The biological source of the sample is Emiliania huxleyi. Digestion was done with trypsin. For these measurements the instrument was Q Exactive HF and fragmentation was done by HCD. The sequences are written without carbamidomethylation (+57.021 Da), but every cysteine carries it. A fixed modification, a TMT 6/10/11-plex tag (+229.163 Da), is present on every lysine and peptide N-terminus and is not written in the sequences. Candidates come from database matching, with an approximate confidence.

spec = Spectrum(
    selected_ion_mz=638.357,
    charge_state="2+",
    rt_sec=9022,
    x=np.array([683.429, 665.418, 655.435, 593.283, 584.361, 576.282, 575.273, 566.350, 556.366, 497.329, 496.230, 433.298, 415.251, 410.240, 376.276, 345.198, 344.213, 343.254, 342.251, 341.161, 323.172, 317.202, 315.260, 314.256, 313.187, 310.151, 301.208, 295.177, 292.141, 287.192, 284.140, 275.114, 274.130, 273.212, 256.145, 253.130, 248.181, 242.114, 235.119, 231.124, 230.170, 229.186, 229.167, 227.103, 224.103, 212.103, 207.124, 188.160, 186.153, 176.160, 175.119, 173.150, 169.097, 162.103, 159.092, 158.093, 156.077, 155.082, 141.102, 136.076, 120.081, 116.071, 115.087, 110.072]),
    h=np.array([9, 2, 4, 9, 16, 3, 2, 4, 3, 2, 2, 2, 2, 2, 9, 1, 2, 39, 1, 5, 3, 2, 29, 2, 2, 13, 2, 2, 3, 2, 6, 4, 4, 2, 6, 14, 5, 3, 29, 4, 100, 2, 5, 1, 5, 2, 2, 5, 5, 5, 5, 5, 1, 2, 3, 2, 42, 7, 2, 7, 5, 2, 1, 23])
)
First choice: IPGSVPWGPH (99%)
PTMs: only the fixed ones
Formula: C58[13C]4H91N14[15N]O14
Monoisotopic mass: 1274.6974 Da
Share of listed intensity explained: 77%
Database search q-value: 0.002
Termini: one end was not made by the enzyme
Residues whose order the peaks leave open: P2-G3
Assigned peaks: {"y1 +H": 156.077, "y2 +P": 253.130, "y3 +G": 310.151, "y4 +W": 496.230, "y5 +P": 593.283, "b1 +I": 343.254, "b3 +PG": 497.329, "b4 +S": 584.361, "b5 +V": 683.429, "y2-H2O": 235.119, "y3-H2O": 292.141, "b4-H2O": 566.350, "b5-H2O": 665.418, "a1": 315.260, "a4": 556.366, "a5": 655.435, "int PG": 155.082, "int PGS-H2O": 224.103, "int PGS": 242.114, "int PW-CO": 256.145, "int PW": 284.140, "int PWG": 341.161, "H immonium": 110.072, "W immonium": 159.092, "intact tag": 230.170}